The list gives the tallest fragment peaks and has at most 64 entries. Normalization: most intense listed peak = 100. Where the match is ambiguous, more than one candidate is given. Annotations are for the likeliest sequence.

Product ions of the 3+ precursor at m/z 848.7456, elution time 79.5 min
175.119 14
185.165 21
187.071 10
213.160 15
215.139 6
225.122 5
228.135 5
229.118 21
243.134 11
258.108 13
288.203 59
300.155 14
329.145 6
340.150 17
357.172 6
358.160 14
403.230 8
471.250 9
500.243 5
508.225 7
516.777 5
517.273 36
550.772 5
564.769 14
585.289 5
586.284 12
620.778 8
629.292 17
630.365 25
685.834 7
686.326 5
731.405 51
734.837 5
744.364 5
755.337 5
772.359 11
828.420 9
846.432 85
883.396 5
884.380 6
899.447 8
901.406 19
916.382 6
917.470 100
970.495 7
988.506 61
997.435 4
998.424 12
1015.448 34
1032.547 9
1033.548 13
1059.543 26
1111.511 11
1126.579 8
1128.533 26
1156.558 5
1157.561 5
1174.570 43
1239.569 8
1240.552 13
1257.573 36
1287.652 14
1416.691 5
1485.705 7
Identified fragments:
| m/z | ion |
|---|---|
| 175.119 | y1 |
| 185.165 | a2 |
| 187.071 | internal-DA |
| 213.160 | b2 |
| 215.139 | internal-TI |
| 225.122 | internal-LE-H2O |
| 228.135 | internal-NL |
| 229.118 | internal-ID |
| 243.134 | internal-LE |
| 258.108 | internal-DAA |
| 288.203 | y2 |
| 300.155 | internal-IDA |
| 329.145 | internal-DAAA |
| 340.150 | internal-EID-H2O |
| 358.160 | internal-EID |
| 403.230 | y3 |
| 500.243 | y4-NH3 |
| 517.273 | y4 |
| 586.284 | b6 |
| 731.405 | y6 |
| 744.364 | a7 |
| 755.337 | b7-NH3 |
| 772.359 | b7 |
| 828.420 | y7-H2O |
| 846.432 | y7 |
| 883.396 | b8-H2O |
| 884.380 | b8-NH3 |
| 901.406 | b8 |
| 917.470 | y8 |
| 970.495 | y9-H2O |
| 988.506 | y9 |
| 997.435 | b9-H2O |
| 998.424 | b9-NH3 |
| 1015.448 | b9 |
| 1059.543 | y10 |
| 1111.511 | b10-NH3 |
| 1128.533 | b10 |
| 1156.558 | y11-H2O |
| 1157.561 | y11-H2O 13C |
| 1174.570 | y11 |
| 1239.569 | b11-H2O |
| 1240.552 | b11-NH3 |
| 1257.573 | b11 |
| 1287.652 | y12 |
| 1416.691 | y13 |
Match: LVGSNDWENLEIDAAADTINDLR
Confidence: 0.99
Competing matches: none
Modifications: none; Precursor error: +0.4 ppm; Explained intensity: 84%; Backbone bonds with an ion: 17 of 22; From protein: glutathione transferase (PSYICH_LOCUS1989, A0A9P0G3H6); Location: 81-103; Neutral mass: 2543.215 Da

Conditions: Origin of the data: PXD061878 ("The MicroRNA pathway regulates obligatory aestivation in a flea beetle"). The sample derives from Psylliodes chrysocephalus. Sample conditions: material: whole body, adult females (pool of 4). Proteolysis was carried out with trypsin. Which instrument and fragmentation? Q Exactive and HCD.